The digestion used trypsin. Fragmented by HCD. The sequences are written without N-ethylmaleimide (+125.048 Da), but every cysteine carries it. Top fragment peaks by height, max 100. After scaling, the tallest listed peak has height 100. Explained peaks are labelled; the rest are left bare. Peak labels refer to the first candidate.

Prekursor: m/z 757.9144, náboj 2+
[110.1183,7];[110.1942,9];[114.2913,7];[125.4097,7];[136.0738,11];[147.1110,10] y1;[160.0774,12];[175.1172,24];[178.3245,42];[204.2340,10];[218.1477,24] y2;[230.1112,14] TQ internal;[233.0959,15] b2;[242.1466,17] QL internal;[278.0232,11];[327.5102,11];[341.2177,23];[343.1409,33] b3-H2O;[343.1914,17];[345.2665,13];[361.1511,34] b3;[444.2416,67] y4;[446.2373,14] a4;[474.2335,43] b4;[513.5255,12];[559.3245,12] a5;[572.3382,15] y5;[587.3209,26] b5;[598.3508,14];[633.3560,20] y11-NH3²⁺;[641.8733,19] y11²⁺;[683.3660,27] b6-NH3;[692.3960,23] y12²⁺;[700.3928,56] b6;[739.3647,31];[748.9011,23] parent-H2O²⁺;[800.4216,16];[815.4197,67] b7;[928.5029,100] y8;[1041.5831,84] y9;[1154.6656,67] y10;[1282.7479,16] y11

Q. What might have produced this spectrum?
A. MTQLLLDQKPEAK (confidence 0.99)

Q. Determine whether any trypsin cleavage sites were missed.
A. No missed cleavages.